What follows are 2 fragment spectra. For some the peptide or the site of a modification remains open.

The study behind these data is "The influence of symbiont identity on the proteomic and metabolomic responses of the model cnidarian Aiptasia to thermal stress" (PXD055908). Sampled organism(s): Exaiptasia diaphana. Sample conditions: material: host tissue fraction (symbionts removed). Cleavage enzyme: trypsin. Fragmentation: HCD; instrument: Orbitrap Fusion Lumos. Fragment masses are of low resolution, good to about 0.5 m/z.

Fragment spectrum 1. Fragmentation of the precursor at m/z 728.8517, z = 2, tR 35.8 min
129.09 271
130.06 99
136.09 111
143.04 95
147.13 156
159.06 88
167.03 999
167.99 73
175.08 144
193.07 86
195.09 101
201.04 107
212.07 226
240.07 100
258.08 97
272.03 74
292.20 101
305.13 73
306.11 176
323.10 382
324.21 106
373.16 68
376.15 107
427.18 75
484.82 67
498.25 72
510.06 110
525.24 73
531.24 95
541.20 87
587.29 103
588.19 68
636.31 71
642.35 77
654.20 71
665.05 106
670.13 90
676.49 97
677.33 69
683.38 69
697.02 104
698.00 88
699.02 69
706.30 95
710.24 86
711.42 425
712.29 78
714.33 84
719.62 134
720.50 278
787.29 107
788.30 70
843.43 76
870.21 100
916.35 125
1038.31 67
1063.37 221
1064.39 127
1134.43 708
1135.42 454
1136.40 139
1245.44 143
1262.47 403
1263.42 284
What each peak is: 175.08 is y1 +R, 587.29 is y5, 787.29 is y7 +AE, 916.35 is y8 +E, 1063.37 is y9 +F, 1134.43 is y10 +A, 1262.47 is y11 +Q, 323.10 is b2 +H[+57.0215]Q, 541.20 is b4 +AF, 670.13 is b5 +E, 870.21 is b7 +AE, 272.03 is y2-NH3, 1245.44 is y11-NH3, 305.13 is b2-H2O, 306.11 is b2-NH3, 376.15 is b3-H2O, 167.03 is a1, 719.62 is p-H2O^2, 788.30 is y7 iso1, 1064.39 is y9 iso1, 1135.42 is y10 iso1, 1263.42 is y11 iso1
Interpretation: H[+57.0215]QAFEAELNANR - more likely than not / [+57.0215]-HQAFEAELNANR - less likely
The site of the modification is ambiguous.
From protein: Spectrin alpha chain (A0A913XIN2)
Protein's organism: Exaiptasia diaphana

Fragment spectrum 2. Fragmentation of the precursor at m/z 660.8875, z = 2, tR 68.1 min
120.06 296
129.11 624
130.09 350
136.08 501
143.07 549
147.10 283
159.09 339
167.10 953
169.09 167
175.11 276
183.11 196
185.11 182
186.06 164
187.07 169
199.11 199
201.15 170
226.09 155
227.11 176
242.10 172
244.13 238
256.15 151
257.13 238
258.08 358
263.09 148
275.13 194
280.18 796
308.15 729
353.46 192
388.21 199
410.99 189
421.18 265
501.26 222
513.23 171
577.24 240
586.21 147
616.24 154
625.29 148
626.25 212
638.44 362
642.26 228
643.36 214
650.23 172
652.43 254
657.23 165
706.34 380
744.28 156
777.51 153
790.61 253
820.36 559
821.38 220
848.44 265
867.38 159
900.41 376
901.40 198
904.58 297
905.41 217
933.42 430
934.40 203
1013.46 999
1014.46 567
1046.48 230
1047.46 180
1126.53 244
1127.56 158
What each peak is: 147.10 is y1 +K, 275.13 is y2 +Q, 388.21 is y3 +L, 501.26 is y4 +L, 616.24 is y5 +D, 744.28 is y6 +Q, 900.41 is y8 +GV, 1013.46 is y9 +L, 1126.53 is y10 +L, 308.15 is b2 +H[+57.0215]L, 421.18 is b3 +L, 577.24 is b5 +GV, 820.36 is b7 +QD, 933.42 is b8 +L, 1046.48 is b9 +L, 129.11 is y1-H2O, 257.13 is y2-H2O, 258.08 is y2-NH3, 167.10 is a1, 280.18 is a2, 821.38 is b7 iso1, 901.40 is y8 iso1, 934.40 is b8 iso1, 1014.46 is y9 iso1, 1047.46 is b9 iso1, 1127.56 is y10 iso1
Interpretation: H[+57.0215]LLGVQDLLQK - more likely than not / [+57.0215]-HLLGVQDLLQK - less likely
The site of the modification is ambiguous.